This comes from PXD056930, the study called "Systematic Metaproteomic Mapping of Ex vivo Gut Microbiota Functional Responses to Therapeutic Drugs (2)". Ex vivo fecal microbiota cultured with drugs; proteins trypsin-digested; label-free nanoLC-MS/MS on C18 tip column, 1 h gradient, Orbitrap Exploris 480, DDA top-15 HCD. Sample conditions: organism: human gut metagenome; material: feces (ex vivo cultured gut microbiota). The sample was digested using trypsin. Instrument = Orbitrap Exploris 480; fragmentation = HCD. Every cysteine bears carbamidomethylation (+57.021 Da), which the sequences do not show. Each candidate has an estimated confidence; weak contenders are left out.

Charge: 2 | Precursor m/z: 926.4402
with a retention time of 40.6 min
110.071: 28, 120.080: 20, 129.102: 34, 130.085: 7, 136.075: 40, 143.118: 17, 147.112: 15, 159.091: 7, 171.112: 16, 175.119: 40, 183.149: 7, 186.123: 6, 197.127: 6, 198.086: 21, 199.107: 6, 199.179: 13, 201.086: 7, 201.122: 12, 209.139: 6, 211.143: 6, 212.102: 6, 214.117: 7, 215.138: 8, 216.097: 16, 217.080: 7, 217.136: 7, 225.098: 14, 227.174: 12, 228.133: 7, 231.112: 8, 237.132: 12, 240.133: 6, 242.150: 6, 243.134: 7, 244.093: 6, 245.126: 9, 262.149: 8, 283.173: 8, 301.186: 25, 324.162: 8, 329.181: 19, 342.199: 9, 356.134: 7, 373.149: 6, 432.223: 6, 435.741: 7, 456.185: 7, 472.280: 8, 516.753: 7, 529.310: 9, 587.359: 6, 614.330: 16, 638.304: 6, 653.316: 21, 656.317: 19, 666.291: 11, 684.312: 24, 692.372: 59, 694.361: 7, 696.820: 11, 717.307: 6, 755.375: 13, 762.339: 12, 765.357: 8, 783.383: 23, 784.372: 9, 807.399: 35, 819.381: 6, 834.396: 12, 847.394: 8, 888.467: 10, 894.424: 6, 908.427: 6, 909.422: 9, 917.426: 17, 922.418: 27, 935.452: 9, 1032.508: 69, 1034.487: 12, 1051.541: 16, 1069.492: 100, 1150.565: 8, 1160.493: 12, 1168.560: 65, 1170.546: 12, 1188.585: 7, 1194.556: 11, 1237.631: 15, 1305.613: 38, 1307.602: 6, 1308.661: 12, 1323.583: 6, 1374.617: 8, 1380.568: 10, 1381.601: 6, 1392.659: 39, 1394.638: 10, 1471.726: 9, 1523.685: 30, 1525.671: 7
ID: GTGIMSHVFDDYGPISR
How sure: 99%
Mods: none
Monoisotopic mass: 1850.8621 Da
Mass error: +2.0 ppm
Neutral mass: 1850.866 Da
Annotation: 1069.492 (y9), 1168.560 (y10), 692.372 (y6), 175.119 (y1), 136.075 (imm Y), 1392.659 (y12), 1305.613 (y11), 807.399 (y7), 1523.685 (y13), 110.071 (imm H), 922.418 (y8), 301.186 (a4), 684.312 (b7), 783.383 (b8), 653.316 (y11++), 198.086 (b3-H2O), 120.080 (imm F), 329.181 (b4), 656.317 (a7), 917.426 (precursor-H2O++), 143.118 (internal GI-CO), 216.097 (b3), 171.112 (internal GI), 225.098 (internal SH), 201.122 (internal IS), 762.339 (y13++), 237.132 (internal HV), 1160.493 (b11), 666.291 (b7-H2O), 696.820 (y12++), 1380.568 (b13), 245.126 (y2-NH3), 529.310 (y5), 472.280 (y4), 1150.565 (y10-H2O), 765.357 (b8-H2O), 847.394 (y15++), 262.149 (y2), 1374.617 (y12-H2O), 183.149 (internal PI-CO), 209.139 (internal HV-CO), 1323.583 (b12), 211.143 (internal PI)